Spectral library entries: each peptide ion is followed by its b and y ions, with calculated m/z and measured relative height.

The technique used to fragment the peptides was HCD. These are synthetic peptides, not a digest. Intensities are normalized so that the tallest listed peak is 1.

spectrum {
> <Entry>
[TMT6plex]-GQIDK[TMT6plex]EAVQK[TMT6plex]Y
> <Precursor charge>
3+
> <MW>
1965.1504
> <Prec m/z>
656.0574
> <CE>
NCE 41
mass       intensity  Annotation
287.192    0.25       b1
415.250    0.45       b2
500.813    0.09       b5^2+
528.334    0.19       b3
539.339    0.32       y2
565.335    0.44       b6^2+
600.853    0.40       b7^2+
643.361    1.00       b4
662.405    0.45       y7^2+
667.398    0.40       y3
714.417    0.29       b9^2+
719.919    0.08       y8^2+
766.466    0.25       y4
776.461    0.09       y9^2+
837.503    0.36       y5
840.490    0.05       y10^2+
966.546    0.18       y6
1129.662   0.13       b6
1200.699   0.12       b7
1299.767   0.09       b8
}

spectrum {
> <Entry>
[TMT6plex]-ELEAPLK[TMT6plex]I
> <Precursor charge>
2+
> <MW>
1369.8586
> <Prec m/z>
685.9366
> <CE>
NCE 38
mass       intensity  Annotation
472.297    0.69       b2
489.360    0.31       y2
601.339    1.00       b3
620.389    0.69       b7^2+
672.377    0.85       b4
699.497    1.00       y4
769.429    0.15       b5
770.534    0.31       y5
882.513    0.15       b6
899.576    0.15       y6
}

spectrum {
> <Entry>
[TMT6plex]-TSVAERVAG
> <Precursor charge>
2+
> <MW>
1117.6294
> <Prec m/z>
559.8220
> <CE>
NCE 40
mass       intensity  Annotation
147.076    0.23       y2
331.218    0.26       b1
402.246    0.49       y4
418.250    0.36       b2
437.253    0.89       b6^2+
486.787    0.16       b7^2+
517.318    0.84       b3
522.306    0.11       b8^2+
588.355    1.00       b4
602.326    0.31       y6
701.394    0.16       y7
717.398    0.48       b5
788.426    0.45       y8
}

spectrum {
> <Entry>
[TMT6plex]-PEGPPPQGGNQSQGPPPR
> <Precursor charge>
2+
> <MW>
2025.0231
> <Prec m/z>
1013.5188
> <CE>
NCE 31
mass       intensity  Annotation
456.266    0.88       b2
466.277    0.12       y4
513.287    0.76       b3
523.299    0.09       y5
610.340    0.34       b4
708.853    0.07       y14^2+
738.389    0.08       y7
757.379    0.46       y15^2+
932.504    0.13       b7
989.525    0.11       b8
1037.512   0.11       y10
1046.547   0.09       b9
1094.534   0.28       y11
1160.590   0.09       b10
1319.645   0.28       y13
1375.680   0.09       b12
1416.698   0.53       y14
1503.739   0.19       b13
1513.751   0.76       y15
1560.760   0.24       b14
1570.772   1.00       y16
}

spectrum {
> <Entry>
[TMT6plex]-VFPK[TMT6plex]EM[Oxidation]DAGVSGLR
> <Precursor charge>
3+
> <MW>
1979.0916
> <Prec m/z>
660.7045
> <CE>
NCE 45
mass       intensity  Annotation
175.119    0.61       y1
288.203    0.03       y2
329.239    0.89       b1
345.224    0.17       y3
432.257    0.10       y4
465.812    0.15       b4^2+
476.307    0.48       b2
530.334    0.12       b5^2+
531.325    0.06       y5
588.346    0.11       y6
659.383    1.00       y7
725.394    0.02       b9^2+
774.410    0.16       y8
}

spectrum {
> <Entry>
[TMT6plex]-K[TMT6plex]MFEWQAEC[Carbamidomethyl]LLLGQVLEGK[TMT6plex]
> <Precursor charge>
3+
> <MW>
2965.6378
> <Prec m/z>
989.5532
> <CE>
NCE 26
mass       intensity  Annotation
376.276    0.07       y1
433.297    0.35       y2
497.793    0.03       b4^2+
536.832    0.05       y8^2+
562.340    0.31       y3
593.374    0.03       y9^2+
654.862    0.10       b6^2+
675.424    0.53       y4
690.381    0.12       b7^2+
754.902    0.21       b8^2+
774.492    0.25       y5
834.918    0.29       b9^2+
891.460    0.77       b10^2+
902.551    0.20       y6
948.002    1.00       b11^2+
959.572    0.80       y7
1004.544   0.75       b12^2+
1033.054   0.24       b13^2+
1072.656   0.29       y8
1097.084   0.35       b14^2+
1146.618   0.31       b15^2+
1185.740   0.09       y9
1203.160   0.06       b16^2+
1267.681   0.08       b17^2+
}

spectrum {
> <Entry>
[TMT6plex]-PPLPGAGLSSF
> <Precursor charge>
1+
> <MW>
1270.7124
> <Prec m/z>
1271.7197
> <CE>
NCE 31
mass       intensity  Annotation
327.223    0.07       b1
424.276    0.05       b2
537.360    1.00       b3
634.413    0.02       b4
691.434    0.11       b5
735.367    0.42       y8
762.471    0.21       b6
819.493    0.18       b7
848.451    0.02       y9
932.577    0.22       b8
945.504    0.04       y10
1019.609   0.13       b9
1106.641   0.11       b10
}

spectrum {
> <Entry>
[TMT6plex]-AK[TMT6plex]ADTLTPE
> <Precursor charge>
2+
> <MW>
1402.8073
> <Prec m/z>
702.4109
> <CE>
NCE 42
mass       intensity  Annotation
148.060    0.03       y1
245.113    0.59       y2
301.207    0.04       b1
346.161    0.05       y3
422.768    1.00       b4^2+
473.292    0.41       b5^2+
529.834    0.19       b6^2+
580.358    0.06       b7^2+
658.465    0.07       b2
729.502    0.03       b3
844.529    0.34       b4
945.577    0.18       b5
1058.661   0.08       b6
1159.709   0.02       b7
}

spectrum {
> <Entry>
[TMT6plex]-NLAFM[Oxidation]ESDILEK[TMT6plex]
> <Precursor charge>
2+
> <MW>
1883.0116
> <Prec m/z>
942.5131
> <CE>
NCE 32
mass       intensity  Annotation
344.213    0.74       b1
376.276    0.86       y1
457.297    0.79       b2
505.318    0.46       y2
528.334    1.00       b3
618.402    0.42       y3
675.403    0.56       b4
731.486    0.62       y4
822.438    0.11       b5
846.513    0.15       y5
933.545    0.51       y6
951.481    0.10       b6
1038.513   0.04       b7
1062.588   0.24       y7
1153.540   0.22       b8
1209.623   0.08       y8
1266.624   0.09       b9
1356.692   0.12       y9
1379.708   0.06       b10
1427.729   0.11       y10
1508.750   0.08       b11
1540.813   0.04       y11
}

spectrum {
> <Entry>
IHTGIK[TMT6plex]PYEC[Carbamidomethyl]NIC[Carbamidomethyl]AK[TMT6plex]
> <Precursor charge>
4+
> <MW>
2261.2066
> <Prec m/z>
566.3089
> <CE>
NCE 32
mass       intensity  Annotation
251.150    0.28       b2
304.175    0.10       y3^2+
352.198    0.07       b3
360.717    0.04       y4^2+
376.276    0.44       y1
380.564    0.02       b8^3+
440.284    0.36       b6^2+
447.313    0.60       y2
488.811    0.03       b7^2+
514.936    0.03       b11^3+
522.303    0.05       b5
552.631    0.10       b12^3+
570.342    0.11       b8^2+
607.344    1.00       y3
634.864    0.17       b9^2+
643.807    0.03       y8^2+
714.879    0.14       b10^2+
720.428    0.06       y4
771.900    0.56       b11^2+
828.443    0.08       b12^2+
879.561    0.13       b6
}

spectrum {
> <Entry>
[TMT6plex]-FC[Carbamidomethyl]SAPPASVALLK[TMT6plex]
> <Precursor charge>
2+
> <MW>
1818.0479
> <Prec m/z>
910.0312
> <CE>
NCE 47
mass       intensity  Annotation
376.276    0.90       y1
377.239    0.94       b1
489.360    0.39       y2
537.269    1.00       b2
602.444    0.19       y3
624.301    0.93       b3
673.481    0.19       y4
695.338    0.65       b4
772.549    0.04       y5
792.391    0.05       b5
859.581    0.04       y6
930.619    0.02       y7
960.481    0.03       b7
1027.671   0.03       y8
1047.513   0.05       b8
1124.724   0.03       y9
1217.619   0.01       b10
}

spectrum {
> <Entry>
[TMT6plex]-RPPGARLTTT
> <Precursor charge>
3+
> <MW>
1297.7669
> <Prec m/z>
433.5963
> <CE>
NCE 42
mass       intensity  Annotation
120.066    1.00       y1
193.639    0.28       b1^2+
221.113    0.21       y2
242.166    0.06       b2^2+
319.203    0.18       b4^2+
354.721    0.27       b5^2+
386.271    0.30       b1
432.772    0.12       b6^2+
457.259    0.10       y9^2+
539.838    0.08       b8^2+
591.346    0.11       y5
662.383    0.19       y6
708.435    0.32       b5
719.405    0.44       y7
816.457    0.54       y8
913.510    0.50       y9
}

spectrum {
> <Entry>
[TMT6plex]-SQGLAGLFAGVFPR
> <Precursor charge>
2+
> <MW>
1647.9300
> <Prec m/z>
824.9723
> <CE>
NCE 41
mass       intensity  Annotation
175.119    0.31       y1
272.172    0.55       y2
317.202    0.61       b1
419.240    0.21       y3
445.261    0.41       b2
502.282    0.70       b3
518.309    0.07       y4
575.330    0.17       y5
615.366    0.55       b4
646.367    0.19       y6
686.403    0.41       b5
743.425    1.00       b6
793.436    0.17       y7
856.509    0.92       b7
906.520    0.07       y8
963.541    0.29       y9
1003.577   0.28       b8
1034.578   0.34       y10
1074.615   0.19       b9
1131.636   0.48       b10
1147.662   0.11       y11
1204.684   0.31       y12
1230.704   0.10       b11
1332.742   0.17       y13
1377.773   0.03       b12
}

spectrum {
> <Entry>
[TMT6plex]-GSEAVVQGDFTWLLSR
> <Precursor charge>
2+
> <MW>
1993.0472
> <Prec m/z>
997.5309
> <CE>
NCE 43
mass       intensity  Annotation
175.119    0.45       y1
262.151    0.15       y2
287.192    0.22       b1
374.224    0.26       b2
375.235    0.13       y3
488.319    0.11       y4
503.266    0.83       b3
574.303    1.00       b4
673.372    0.82       b5
674.398    0.21       y5
772.440    0.35       b6
775.446    0.05       y6
900.499    0.10       b7
922.515    0.38       y7
957.520    0.02       b8
1037.542   0.02       y8
1072.547   0.17       b9
1094.563   0.04       y9
1219.616   0.03       b10
1222.621   0.04       y10
1320.663   0.03       b11
1321.690   0.07       y11
1420.758   0.02       y12
1491.795   0.03       y13
}